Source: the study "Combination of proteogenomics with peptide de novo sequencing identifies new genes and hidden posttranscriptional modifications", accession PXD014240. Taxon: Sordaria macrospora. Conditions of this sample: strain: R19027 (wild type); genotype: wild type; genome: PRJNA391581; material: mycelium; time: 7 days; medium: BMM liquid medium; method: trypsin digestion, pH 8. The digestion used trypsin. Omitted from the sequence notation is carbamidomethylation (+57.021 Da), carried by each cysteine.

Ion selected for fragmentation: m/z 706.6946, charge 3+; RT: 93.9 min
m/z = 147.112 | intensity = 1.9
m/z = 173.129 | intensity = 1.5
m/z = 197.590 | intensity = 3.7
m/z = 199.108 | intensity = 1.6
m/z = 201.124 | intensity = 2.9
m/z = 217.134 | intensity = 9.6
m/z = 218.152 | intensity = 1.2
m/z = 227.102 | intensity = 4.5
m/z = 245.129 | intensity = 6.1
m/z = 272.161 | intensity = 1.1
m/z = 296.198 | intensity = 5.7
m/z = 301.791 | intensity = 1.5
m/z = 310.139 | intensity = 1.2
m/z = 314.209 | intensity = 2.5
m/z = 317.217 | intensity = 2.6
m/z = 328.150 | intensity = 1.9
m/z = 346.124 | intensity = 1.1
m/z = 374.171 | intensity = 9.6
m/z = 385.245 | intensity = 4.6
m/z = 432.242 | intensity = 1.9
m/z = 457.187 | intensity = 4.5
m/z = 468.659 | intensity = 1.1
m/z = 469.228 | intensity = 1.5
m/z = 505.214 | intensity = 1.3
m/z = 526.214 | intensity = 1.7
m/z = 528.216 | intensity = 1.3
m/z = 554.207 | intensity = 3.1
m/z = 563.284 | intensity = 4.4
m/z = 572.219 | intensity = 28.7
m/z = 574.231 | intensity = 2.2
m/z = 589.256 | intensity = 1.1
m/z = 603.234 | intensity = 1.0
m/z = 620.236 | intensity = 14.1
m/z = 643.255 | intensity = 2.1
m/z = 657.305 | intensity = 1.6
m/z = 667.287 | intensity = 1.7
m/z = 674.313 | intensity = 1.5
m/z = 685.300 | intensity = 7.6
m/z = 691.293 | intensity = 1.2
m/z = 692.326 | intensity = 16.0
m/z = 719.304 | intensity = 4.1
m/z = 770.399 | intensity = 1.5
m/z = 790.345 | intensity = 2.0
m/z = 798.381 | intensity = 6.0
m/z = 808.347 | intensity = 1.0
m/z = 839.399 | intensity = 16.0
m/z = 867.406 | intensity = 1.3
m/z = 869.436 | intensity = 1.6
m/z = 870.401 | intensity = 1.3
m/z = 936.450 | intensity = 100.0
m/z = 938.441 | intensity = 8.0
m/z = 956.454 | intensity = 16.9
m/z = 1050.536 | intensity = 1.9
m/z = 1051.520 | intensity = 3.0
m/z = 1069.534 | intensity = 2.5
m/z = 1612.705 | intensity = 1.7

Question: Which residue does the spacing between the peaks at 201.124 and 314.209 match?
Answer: Delta = 113.085; match: leucine or isoleucine (L/I) (residue mass 113.084).

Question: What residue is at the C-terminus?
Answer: Lysine [K].

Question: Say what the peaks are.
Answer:
147.11 y1
173.13 a2
199.11 PE-28 internal
201.12 b2
217.13 PF-28 internal
218.15 y2
227.10 PE internal
245.13 PF internal
272.16 SLA internal
296.20 b3-18
310.14 PET-18 internal
314.21 b3
317.22 y3
328.15 PET internal
346.12 TED internal
374.17 PFE internal
385.25 b4
432.24 y4
505.21 PFEM internal
563.28 y5
572.22 PETED internal
620.24 PFEMD internal
674.31 y6-18
685.30 PETEDL internal
692.33 y6
719.30 PFEMDV internal
839.40 y7
867.41 y15^2
936.45 y8
938.44 b9-18
956.45 b9
1051.52 b10-18
1069.53 b10

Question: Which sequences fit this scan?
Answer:
  LSLAPETEDLIPFEMDVAK	0.99

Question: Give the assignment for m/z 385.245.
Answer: Identity of m/z 385.245: b4 - the first 4 residues (LSLA), charge 1+.